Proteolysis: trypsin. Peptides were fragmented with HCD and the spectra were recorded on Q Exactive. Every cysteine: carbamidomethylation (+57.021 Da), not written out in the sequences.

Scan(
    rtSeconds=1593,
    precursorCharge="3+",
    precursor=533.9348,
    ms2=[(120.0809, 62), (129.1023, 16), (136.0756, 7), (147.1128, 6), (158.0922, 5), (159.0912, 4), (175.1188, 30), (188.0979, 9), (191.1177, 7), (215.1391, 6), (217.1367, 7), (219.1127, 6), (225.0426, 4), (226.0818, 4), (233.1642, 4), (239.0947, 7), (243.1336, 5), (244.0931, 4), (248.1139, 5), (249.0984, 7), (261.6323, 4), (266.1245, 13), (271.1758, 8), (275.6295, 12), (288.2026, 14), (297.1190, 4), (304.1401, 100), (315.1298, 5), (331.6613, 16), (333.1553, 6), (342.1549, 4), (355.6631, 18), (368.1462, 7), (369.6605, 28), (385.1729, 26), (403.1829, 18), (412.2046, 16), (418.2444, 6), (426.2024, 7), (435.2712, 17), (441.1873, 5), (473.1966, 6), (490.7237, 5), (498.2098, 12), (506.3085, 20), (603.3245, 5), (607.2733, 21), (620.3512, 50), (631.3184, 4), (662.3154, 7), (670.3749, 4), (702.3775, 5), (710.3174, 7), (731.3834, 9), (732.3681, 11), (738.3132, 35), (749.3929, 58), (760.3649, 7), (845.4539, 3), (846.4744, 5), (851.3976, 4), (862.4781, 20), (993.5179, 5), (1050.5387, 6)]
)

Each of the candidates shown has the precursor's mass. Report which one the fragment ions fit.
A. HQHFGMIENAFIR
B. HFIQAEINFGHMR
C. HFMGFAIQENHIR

Best fit: A
Matched b and y fragment ions: 19 for A, 1 for B and 3 for C.

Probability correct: 0.99
Ion assignments: 175.1188: y1 | 288.2026: y2 | 435.2712: y3 | 506.3085: y4 | 620.3512: y5 | 749.3929: y6 | 862.4781: y7 | 993.5179: y8 | 1050.5387: y9 | 266.1245: b2 | 403.1829: b3 | 275.6295: b4++ | 607.2733: b5 | 304.1401: b5++ | 738.3132: b6 | 369.6605: b6++ | 851.3976: b7 | 426.2024: b7++ | 490.7237: b8++ | 158.0922: y1-NH3 | 271.1758: y2-NH3 | 418.2444: y3-NH3 | 603.3245: y5-NH3 | 731.3834: y6-H2O | 732.3681: y6-NH3 | 845.4539: y7-NH3 | 248.1139: b2-H2O | 249.0984: b2-NH3 | 385.1729: b3-H2O | 710.3174: a6 | 191.1177: int(AF-CO) | 215.1391: int(IE-CO) | 219.1127: int(AF) | 226.0818: int(EN-H2O) | 243.1336: int(IE) | 244.0931: int(EN) | 297.1190: int(ENA-H2O) | 315.1298: int(ENA) | 333.1553: int(NAF) | 342.1549: int(HFG) | 473.1966: int(HFGM) | 120.0809: immonium F